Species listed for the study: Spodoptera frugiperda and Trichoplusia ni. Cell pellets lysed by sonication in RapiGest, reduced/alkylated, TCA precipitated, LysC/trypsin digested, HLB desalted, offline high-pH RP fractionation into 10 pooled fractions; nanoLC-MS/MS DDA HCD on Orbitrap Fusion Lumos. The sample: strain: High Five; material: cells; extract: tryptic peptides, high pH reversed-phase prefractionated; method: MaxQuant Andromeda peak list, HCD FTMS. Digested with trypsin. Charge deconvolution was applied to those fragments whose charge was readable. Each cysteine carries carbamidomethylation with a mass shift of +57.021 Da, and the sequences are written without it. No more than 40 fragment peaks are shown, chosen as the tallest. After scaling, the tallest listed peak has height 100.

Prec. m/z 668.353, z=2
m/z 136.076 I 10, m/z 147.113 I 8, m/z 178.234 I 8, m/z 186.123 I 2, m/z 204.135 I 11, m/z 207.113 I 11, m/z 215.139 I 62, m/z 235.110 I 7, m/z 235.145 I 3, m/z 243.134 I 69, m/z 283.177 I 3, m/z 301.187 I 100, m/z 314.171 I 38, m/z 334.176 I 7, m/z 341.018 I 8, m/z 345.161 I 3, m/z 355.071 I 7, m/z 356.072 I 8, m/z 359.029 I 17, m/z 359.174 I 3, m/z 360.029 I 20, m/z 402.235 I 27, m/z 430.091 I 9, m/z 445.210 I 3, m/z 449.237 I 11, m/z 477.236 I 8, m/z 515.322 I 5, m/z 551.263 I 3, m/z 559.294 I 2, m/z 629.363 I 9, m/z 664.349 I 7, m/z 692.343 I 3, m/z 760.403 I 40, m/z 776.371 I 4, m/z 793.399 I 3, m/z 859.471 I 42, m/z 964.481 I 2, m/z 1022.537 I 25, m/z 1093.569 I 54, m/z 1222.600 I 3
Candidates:
* LEAYVMNLTPGK: 99%
Modifications: none; Molecular formula: C60H98N14O18S; Intensity explained: 83%; Protein: Contactin (LOC113500766, A0A7E5WB93); Protein's organism: Trichoplusia ni; Observed mass: 1334.691 Da; Stretches of unproven order: L1-E2
Annotation:
136.08 immonium Y
147.11 y1
186.12 y2-18
204.14 y2
207.11 internal AY-28
215.14 a2
235.11 internal AY
243.13 b2
283.18 y3-18
301.19 y3
314.17 b3
334.18 internal AYV
345.16 internal VMN
359.17 internal MNL
402.24 y4
449.24 a4
477.24 b4
515.32 y5
629.36 y6
760.40 y7
859.47 y8
1022.54 y9
1093.57 y10